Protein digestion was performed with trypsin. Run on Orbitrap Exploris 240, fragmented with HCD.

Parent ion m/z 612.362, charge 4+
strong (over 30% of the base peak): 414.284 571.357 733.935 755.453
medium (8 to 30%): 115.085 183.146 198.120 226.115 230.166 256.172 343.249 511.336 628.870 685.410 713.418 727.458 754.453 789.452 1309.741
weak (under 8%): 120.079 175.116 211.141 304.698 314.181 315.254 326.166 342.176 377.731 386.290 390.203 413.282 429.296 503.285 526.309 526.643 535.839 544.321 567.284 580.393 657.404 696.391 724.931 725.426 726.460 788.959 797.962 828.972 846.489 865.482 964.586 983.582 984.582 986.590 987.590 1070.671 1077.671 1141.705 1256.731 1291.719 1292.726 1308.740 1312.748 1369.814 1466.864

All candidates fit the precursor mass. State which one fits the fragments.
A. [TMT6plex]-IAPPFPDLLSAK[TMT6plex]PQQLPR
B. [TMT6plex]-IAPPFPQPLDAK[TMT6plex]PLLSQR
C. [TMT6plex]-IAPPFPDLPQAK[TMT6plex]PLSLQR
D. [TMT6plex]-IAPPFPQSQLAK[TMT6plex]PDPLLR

Choose B, [TMT6plex]-IAPPFPQPLDAK[TMT6plex]PLLSQR.

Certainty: 99%
Peak assignments: {"120.079": "imm F", "175.116": "y1", "183.146": "internal PL-CO", "198.120": "internal PQ-CO", "211.141": "internal PL", "226.115": "internal PQ", "230.166": "whole tag", "315.254": "a1", "326.166": "internal PLD", "342.176": "internal PPF", "343.249": "b1", "386.290": "a2", "390.203": "y3", "414.284": "b2", "429.296": "internal AK[TMT6plex]", "503.285": "y4", "511.336": "b3", "535.839": "y7++", "544.321": "internal DAK[TMT6plex]", "567.284": "internal PPFPQ", "571.357": "y8++", "628.870": "y9++", "657.404": "internal LDAK[TMT6plex]", "685.410": "y10++", "696.391": "y6-NH3", "713.418": "y6", "724.931": "y11-H2O++", "725.426": "y11-NH3++", "727.458": "a5", "733.935": "y11++", "754.453": "internal PLDAK[TMT6plex]", "755.453": "b5", "788.959": "y12-H2O++", "789.452": "y12-NH3++", "797.962": "y12++", "846.489": "y13++", "1070.671": "y7", "1141.705": "y8", "1256.731": "y9", "1369.814": "y10", "1466.864": "y11"}